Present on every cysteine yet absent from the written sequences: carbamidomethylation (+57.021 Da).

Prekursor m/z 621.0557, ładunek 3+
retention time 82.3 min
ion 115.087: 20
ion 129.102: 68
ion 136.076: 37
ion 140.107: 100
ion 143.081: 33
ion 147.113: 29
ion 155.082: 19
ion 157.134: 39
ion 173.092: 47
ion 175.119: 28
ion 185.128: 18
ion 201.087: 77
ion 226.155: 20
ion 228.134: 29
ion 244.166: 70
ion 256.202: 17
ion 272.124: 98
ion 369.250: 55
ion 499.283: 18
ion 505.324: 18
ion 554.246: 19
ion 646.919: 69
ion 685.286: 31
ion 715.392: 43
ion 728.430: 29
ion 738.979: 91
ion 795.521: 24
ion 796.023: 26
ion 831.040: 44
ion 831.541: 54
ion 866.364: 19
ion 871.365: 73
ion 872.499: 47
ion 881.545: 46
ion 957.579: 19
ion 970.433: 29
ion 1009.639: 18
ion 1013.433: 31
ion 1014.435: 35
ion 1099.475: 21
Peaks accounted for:
* 147.113 = y1 +K
* 244.166 = y2 +P
* 881.545 = y7
* 1009.639 = y8 +K
* 505.324 = y8^2
* 646.919 = y11^2 +ALV
* 738.979 = y12^2 +K(prop)
* 795.521 = y13^2 +I
* 831.040 = y14^2 +A
* 201.087 = b2 +AE
* 272.124 = b3 +A
* 129.102 = y1-18
* 226.155 = y2-18
* 173.092 = a2
* 369.250 = internal AIK(prop)
* 796.023 = y13^2 iso1
* 831.541 = y14^2 iso1
Interpretation: AEAIK(prop)ALVKPKEVK(prop)PK - 50%; or AEAIK(prop)ALVKPK(prop)EVKPK - 40%
Same sequence; the site is what is uncertain.
Organism: Homo sapiens

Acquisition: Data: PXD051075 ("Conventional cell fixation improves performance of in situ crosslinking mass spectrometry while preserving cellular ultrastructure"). The study's record names Escherichia coli and Homo sapiens. Sample conditions: strain: A549; material: cells; treatment: 4% formaldehyde fixation; dose: 1 mM labeling reagent; time: 30 min labeling; medium: Ham's F-12K with 10% FBS. The proteins were cleaved with trypsin. Instrument: Orbitrap Eclipse; fragmentation: HCD.